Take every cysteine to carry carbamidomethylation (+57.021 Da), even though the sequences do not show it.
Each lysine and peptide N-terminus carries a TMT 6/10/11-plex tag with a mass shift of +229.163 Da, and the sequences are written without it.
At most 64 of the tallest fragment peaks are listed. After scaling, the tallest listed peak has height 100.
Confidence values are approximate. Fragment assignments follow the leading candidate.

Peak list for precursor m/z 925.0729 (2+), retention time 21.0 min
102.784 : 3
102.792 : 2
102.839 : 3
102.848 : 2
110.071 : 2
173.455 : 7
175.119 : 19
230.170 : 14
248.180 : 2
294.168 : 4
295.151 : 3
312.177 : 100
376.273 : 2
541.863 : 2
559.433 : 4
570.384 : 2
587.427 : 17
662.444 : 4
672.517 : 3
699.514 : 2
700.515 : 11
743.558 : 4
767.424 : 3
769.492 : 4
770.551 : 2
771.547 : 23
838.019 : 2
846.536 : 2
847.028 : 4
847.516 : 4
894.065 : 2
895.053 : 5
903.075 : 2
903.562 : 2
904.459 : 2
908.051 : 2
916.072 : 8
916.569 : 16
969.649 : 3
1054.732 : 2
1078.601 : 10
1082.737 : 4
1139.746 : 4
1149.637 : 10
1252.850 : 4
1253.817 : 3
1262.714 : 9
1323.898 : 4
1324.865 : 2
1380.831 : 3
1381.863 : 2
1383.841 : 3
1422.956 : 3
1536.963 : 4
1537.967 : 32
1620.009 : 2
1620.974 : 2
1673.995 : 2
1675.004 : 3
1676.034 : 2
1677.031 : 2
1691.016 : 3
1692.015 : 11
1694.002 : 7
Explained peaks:
175.119 y1+
312.177 y2+
767.424 y7+
1078.601 y10+
1149.637 y11+
1262.714 y12+
587.427 b1+
700.515 b2+
771.547 b3+
969.649 b5+
1082.737 b6+
541.863 b6++
1139.746 b7+
570.384 b7++
1252.850 b8+
1323.898 b9+
662.444 b9++
1422.956 b10+
1537.967 b11+
769.492 b11++
1675.004 b12+
838.019 b12++
294.168 y2-H2O+
295.151 y2-NH3+
559.433 a1+
672.517 a2+
743.558 a3+
1054.732 a6+
916.072 parent-H2O++
916.569 parent-NH3++
110.071 immonium H
230.170 whole tag
Shortlist:
- KLAPTIGIAVDHR (prob. 99%)
Modifications: only the fixed ones
Elemental formula: C78[13C]8H147N21[15N]2O21
Calculated monoisotopic mass: 1848.1351 Da
Precursor error: -2.1 ppm
Intensity explained: 77%
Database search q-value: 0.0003
Precursor neutral mass: 1848.131 Da

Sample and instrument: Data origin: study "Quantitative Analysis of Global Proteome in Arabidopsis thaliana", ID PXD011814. The sample under study is from Arabidopsis thaliana. Sample conditions: material: seedling. Proteins were digested with trypsin. Acquisition details: instrument Q Exactive, fragmentation HCD.